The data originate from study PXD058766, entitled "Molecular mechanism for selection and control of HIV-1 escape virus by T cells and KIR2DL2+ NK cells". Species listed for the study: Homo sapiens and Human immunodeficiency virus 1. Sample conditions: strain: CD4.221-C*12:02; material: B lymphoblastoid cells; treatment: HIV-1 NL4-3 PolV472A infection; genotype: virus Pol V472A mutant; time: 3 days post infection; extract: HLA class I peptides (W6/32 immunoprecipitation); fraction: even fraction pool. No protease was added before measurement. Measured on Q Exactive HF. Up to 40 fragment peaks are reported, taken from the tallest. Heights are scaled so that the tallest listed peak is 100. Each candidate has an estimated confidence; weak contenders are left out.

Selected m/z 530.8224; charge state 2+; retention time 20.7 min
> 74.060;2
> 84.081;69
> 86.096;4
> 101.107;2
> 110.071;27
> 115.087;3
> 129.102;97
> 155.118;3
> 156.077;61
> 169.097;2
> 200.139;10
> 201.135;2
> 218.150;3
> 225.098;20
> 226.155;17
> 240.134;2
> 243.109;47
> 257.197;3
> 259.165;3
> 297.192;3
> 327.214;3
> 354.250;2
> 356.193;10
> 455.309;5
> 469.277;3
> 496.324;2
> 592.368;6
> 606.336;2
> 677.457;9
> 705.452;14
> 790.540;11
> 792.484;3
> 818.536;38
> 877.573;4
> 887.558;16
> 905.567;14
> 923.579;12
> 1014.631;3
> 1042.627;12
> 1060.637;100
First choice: VARKHIISH
Confidence: 99%
Explained intensity: 72%
Bonds covered: 6 of 8
Species: Homo sapiens
Observed mass: 1059.630 Da
Order not fixed by the main ion series: V1-R3
Labelled peaks: immonium K-17 at 84.081, immonium L/I at 86.096, immonium K at 101.107, immonium H at 110.071, y1 at 156.077, y2-18 at 225.098, y2 at 243.109, b3 at 327.214, y3 at 356.193, b4 at 455.309, y4 at 469.277, b5 at 592.368, y5 at 606.336, a6 at 677.457, b6 at 705.452, a7 at 790.540, b7 at 818.536, a8 at 877.573, b8-18 at 887.558, b8 at 905.567, precursor at 1060.637